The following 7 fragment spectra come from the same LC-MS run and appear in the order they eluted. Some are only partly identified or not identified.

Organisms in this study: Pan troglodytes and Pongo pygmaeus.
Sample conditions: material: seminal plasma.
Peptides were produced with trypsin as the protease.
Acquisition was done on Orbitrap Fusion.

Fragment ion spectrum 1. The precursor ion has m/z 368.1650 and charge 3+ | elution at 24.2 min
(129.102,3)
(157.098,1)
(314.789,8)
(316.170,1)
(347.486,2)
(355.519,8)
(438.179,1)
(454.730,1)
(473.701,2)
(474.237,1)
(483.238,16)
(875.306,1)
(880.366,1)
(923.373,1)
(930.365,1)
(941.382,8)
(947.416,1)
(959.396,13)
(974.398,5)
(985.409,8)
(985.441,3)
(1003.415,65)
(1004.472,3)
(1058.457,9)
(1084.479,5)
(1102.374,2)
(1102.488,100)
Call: unidentified

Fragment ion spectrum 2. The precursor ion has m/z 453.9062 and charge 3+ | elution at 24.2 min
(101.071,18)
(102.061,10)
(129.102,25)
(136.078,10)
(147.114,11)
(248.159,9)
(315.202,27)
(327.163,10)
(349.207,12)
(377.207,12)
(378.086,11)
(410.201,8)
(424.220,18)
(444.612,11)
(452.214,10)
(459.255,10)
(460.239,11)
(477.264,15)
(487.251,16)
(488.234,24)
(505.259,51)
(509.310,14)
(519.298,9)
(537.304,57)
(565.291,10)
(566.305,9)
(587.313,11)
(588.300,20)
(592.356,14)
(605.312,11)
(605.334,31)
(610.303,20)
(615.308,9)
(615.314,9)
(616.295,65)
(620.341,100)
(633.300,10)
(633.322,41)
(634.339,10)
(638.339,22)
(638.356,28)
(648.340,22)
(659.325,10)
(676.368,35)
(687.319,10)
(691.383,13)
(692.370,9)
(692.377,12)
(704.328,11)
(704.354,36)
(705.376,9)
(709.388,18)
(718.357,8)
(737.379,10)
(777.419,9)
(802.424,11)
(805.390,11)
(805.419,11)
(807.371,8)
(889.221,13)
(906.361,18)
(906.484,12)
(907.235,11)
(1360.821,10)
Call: ESKPLTAQQT(+27.99)TK
Confidence in the match: 75%
Next best: ESKPLTAQQTT(+27.99)K (confidence 10%)
The doubt is over which residue is modified.
Assignments (first sequence):
(101.071,18) (immonium Q)
(102.061,10) (?)
(129.102,25) (y1-H2O)
(136.078,10) (?)
(147.114,11) (y1)
(248.159,9) (y2)
(315.202,27) (?)
(327.163,10) (b3-H2O)
(349.207,12) (?)
(377.207,12) (y3)
(378.086,11) (?)
(410.201,8) (?)
(424.220,18) (b4-H2O)
(444.612,11) (?)
(452.214,10) (?)
(459.255,10) (?)
(460.239,11) (?)
(477.264,15) (?)
(487.251,16) (y4-H2O)
(488.234,24) (y4-NH3)
(505.259,51) (y4)
(509.310,14) (?)
(519.298,9) (?)
(537.304,57) (b5-H2O)
(565.291,10) (?)
(566.305,9) (?)
(587.313,11) (?)
(588.300,20) (?)
(592.356,14) (?)
(605.312,11) (?)
(605.334,31) (?)
(610.303,20) (?)
(615.308,9) (y5-H2O)
(615.314,9) (?)
(616.295,65) (y5-NH3)
(620.341,100) (?)
(633.300,10) (?)
(633.322,41) (y5)
(634.339,10) (?)
(638.339,22) (?)
(638.356,28) (b6-H2O)
(648.340,22) (?)
(659.325,10) (?)
(676.368,35) (?)
(687.319,10) (y6-NH3)
(691.383,13) (?)
(692.370,9) (?)
(692.377,12) (?)
(704.328,11) (?)
(704.354,36) (y6)
(705.376,9) (?)
(709.388,18) (b7-H2O)
(718.357,8) (?)
(737.379,10) (?)
(777.419,9) (?)
(802.424,11) (?)
(805.390,11) (?)
(805.419,11) (y7)
(807.371,8) (?)
(889.221,13) (?)
(906.361,18) (?)
(906.484,12) (?)
(907.235,11) (?)
(1360.821,10) (?)

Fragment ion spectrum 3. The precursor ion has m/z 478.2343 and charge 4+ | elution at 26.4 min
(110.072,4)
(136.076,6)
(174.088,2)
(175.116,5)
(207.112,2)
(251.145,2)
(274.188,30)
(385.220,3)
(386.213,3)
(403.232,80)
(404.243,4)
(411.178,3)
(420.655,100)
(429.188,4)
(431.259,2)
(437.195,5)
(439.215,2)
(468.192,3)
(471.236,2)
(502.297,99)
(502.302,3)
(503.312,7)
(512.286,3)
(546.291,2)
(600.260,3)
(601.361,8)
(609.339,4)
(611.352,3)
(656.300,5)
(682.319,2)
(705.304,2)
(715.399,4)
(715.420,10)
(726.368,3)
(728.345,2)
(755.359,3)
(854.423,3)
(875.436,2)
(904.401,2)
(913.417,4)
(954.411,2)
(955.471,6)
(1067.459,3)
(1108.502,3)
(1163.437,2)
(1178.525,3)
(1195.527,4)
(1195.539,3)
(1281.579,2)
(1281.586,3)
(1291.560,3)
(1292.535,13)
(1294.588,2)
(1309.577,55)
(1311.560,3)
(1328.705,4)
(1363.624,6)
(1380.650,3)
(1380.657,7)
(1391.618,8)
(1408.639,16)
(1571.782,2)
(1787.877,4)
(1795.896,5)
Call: N(+0.98)SHQNKGHYQNVVEVR
Confidence in the match: 75%
Next best: NSHQ(+0.98)NKGHYQNVVEVR (confidence 10%); NSHQN(+0.98)KGHYQNVVEVR (confidence 10%)
The doubt is over which residue is modified.
Assignments (first sequence):
(110.072,4) (immonium H)
(136.076,6) (immonium Y)
(174.088,2) (?)
(175.116,5) (y1)
(207.112,2) (?)
(251.145,2) (?)
(274.188,30) (y2)
(385.220,3) (y3-H2O)
(386.213,3) (?)
(403.232,80) (y3)
(404.243,4) (?)
(411.178,3) (?)
(420.655,100) (?)
(429.188,4) (int HYQ)
(431.259,2) (?)
(437.195,5) (b11 3+)
(439.215,2) (?)
(468.192,3) (b4)
(471.236,2) (?)
(502.297,99) (y4)
(502.302,3) (?)
(503.312,7) (?)
(512.286,3) (?)
(546.291,2) (?)
(600.260,3) (?)
(601.361,8) (y5)
(609.339,4) (?)
(611.352,3) (?)
(656.300,5) (?)
(682.319,2) (?)
(705.304,2) (?)
(715.399,4) (?)
(715.420,10) (y6)
(726.368,3) (?)
(728.345,2) (?)
(755.359,3) (?)
(854.423,3) (y14 2+)
(875.436,2) (?)
(904.401,2) (b8)
(913.417,4) (?)
(954.411,2) (?)
(955.471,6) (p 2+)
(1067.459,3) (b9)
(1108.502,3) (?)
(1163.437,2) (?)
(1178.525,3) (?)
(1195.527,4) (b10)
(1195.539,3) (?)
(1281.579,2) (a11)
(1281.586,3) (?)
(1291.560,3) (b11-H2O)
(1292.535,13) (b11-NH3)
(1294.588,2) (?)
(1309.577,55) (b11)
(1311.560,3) (?)
(1328.705,4) (y11)
(1363.624,6) (?)
(1380.650,3) (a12)
(1380.657,7) (?)
(1391.618,8) (b12-NH3)
(1408.639,16) (b12)
(1571.782,2) (?)
(1787.877,4) (?)
(1795.896,5) (?)

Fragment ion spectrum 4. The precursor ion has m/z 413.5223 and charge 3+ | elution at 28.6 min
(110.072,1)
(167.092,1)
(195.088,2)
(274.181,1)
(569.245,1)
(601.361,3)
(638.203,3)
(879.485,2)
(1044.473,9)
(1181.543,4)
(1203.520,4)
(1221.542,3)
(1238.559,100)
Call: unidentified

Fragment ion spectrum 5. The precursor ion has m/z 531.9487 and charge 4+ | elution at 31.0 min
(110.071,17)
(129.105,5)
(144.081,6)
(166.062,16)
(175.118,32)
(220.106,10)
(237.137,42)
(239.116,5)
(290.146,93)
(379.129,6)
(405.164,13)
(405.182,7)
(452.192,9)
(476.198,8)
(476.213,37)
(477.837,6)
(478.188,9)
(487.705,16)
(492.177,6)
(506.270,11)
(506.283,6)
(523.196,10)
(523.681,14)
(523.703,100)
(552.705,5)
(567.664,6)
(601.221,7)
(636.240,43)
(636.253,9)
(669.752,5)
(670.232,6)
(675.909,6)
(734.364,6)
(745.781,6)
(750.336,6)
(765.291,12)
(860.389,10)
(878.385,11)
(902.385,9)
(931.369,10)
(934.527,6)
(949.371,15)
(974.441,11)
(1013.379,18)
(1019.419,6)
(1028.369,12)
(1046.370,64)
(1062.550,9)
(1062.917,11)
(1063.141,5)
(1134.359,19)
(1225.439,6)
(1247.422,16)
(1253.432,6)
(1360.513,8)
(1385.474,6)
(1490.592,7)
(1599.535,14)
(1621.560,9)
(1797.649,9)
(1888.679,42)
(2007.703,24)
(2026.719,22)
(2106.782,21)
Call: VHTEC(+57.02)C(+57.02)HGDLLEC(+57.02)ADDR plus a calcium ion in place of two protons (+37.947 Da), site not determined
Confidence in the match: 90%
Assignments:
(110.071,17) (immonium H)
(129.105,5) (?)
(144.081,6) (?)
(166.062,16) (?)
(175.118,32) (y1)
(220.106,10) (?)
(237.137,42) (b2)
(239.116,5) (?)
(290.146,93) (y2)
(379.129,6) (?)
(405.164,13) (?)
(405.182,7) (?)
(452.192,9) (?)
(476.198,8) (?)
(476.213,37) (y4)
(477.837,6) (?)
(478.188,9) (?)
(487.705,16) (?)
(492.177,6) (?)
(506.270,11) (?)
(506.283,6) (?)
(523.196,10) (?)
(523.681,14) (?)
(523.703,100) (?)
(552.705,5) (?)
(567.664,6) (b9 2+)
(601.221,7) (y10 2+)
(636.240,43) (y5)
(636.253,9) (?)
(669.752,5) (y11 2+)
(670.232,6) (?)
(675.909,6) (y16 3+)
(734.364,6) (?)
(745.781,6) (?)
(750.336,6) (?)
(765.291,12) (y6)
(860.389,10) (?)
(878.385,11) (?)
(902.385,9) (?)
(931.369,10) (?)
(934.527,6) (?)
(949.371,15) (?)
(974.441,11) (y8-NH3)
(1013.379,18) (y16 2+)
(1019.419,6) (?)
(1028.369,12) (?)
(1046.370,64) (?)
(1062.550,9) (?)
(1062.917,11) (?)
(1063.141,5) (?)
(1134.359,19) (b9)
(1225.439,6) (?)
(1247.422,16) (b10)
(1253.432,6) (?)
(1360.513,8) (b11)
(1385.474,6) (?)
(1490.592,7) (?)
(1599.535,14) (?)
(1621.560,9) (?)
(1797.649,9) (?)
(1888.679,42) (y15)
(2007.703,24) (y16-H2O)
(2026.719,22) (?)
(2106.782,21) (?)

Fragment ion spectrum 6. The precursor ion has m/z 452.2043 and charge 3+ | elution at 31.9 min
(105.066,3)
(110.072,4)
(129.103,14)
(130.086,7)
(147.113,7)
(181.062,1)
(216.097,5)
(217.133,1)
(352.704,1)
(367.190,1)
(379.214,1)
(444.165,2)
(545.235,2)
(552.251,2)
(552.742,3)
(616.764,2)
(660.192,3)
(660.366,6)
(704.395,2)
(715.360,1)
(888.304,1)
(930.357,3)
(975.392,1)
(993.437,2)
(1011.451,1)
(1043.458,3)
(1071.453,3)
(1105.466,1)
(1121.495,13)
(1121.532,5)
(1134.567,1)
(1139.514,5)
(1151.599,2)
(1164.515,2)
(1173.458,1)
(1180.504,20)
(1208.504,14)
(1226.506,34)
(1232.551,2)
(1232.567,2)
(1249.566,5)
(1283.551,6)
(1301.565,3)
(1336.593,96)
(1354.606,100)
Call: SQQYDLNALHK and a potassium ion in place of a proton (+37.956 Da), position not fixed by the fragments
Confidence in the match: 90%
Assignments:
(105.066,3) (?)
(110.072,4) (immonium H)
(129.103,14) (y1-H2O)
(130.086,7) (y1-NH3)
(147.113,7) (y1)
(181.062,1) (?)
(216.097,5) (b2)
(217.133,1) (?)
(352.704,1) (?)
(367.190,1) (?)
(379.214,1) (?)
(444.165,2) (?)
(545.235,2) (?)
(552.251,2) (?)
(552.742,3) (?)
(616.764,2) (?)
(660.192,3) (b5)
(660.366,6) (?)
(704.395,2) (?)
(715.360,1) (?)
(888.304,1) (?)
(930.357,3) (?)
(975.392,1) (?)
(993.437,2) (y8-H2O)
(1011.451,1) (y8)
(1043.458,3) (a9)
(1071.453,3) (b9)
(1105.466,1) (?)
(1121.495,13) (?)
(1121.532,5) (y9-H2O)
(1134.567,1) (?)
(1139.514,5) (y9)
(1151.599,2) (?)
(1164.515,2) (?)
(1173.458,1) (?)
(1180.504,20) (a10)
(1208.504,14) (b10)
(1226.506,34) (?)
(1232.551,2) (?)
(1232.567,2) (?)
(1249.566,5) (y10-H2O)
(1283.551,6) (?)
(1301.565,3) (?)
(1336.593,96) (?)
(1354.606,100) (p)

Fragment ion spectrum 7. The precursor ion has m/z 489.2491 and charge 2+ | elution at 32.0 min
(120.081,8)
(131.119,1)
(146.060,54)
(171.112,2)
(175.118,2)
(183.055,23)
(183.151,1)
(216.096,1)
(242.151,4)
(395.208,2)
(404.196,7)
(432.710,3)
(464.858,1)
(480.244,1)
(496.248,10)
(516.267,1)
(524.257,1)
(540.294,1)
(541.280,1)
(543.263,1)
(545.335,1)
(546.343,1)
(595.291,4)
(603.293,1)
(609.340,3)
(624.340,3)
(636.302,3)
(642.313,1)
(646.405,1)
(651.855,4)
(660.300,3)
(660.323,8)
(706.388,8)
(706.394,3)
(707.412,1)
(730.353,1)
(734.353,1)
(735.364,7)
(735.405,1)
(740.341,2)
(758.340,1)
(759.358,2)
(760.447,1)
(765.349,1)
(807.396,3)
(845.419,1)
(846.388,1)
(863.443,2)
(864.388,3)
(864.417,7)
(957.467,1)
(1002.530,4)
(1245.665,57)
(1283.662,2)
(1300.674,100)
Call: LGFGSGHFR
Confidence in the match: 90%
Elemental formula: C45H64N14O11 | Matched intensity: 13%
Assignments:
(120.081,8) (immonium F)
(131.119,1) (?)
(146.060,54) (?)
(171.112,2) (b2)
(175.118,2) (y1)
(183.055,23) (?)
(183.151,1) (?)
(216.096,1) (?)
(242.151,4) (?)
(395.208,2) (?)
(404.196,7) (y7 2+)
(432.710,3) (y8 2+)
(464.858,1) (?)
(480.244,1) (p-H2O 2+)
(496.248,10) (?)
(516.267,1) (y4)
(524.257,1) (?)
(540.294,1) (?)
(541.280,1) (?)
(543.263,1) (?)
(545.335,1) (?)
(546.343,1) (?)
(595.291,4) (?)
(603.293,1) (y5)
(609.340,3) (?)
(624.340,3) (?)
(636.302,3) (?)
(642.313,1) (y6-H2O)
(646.405,1) (?)
(651.855,4) (?)
(660.300,3) (?)
(660.323,8) (y6)
(706.388,8) (?)
(706.394,3) (?)
(707.412,1) (?)
(730.353,1) (?)
(734.353,1) (?)
(735.364,7) (?)
(735.405,1) (?)
(740.341,2) (?)
(758.340,1) (?)
(759.358,2) (?)
(760.447,1) (?)
(765.349,1) (?)
(807.396,3) (y7)
(845.419,1) (?)
(846.388,1) (y8-H2O)
(863.443,2) (?)
(864.388,3) (?)
(864.417,7) (y8)
(957.467,1) (?)
(1002.530,4) (?)
(1245.665,57) (?)
(1283.662,2) (?)
(1300.674,100) (?)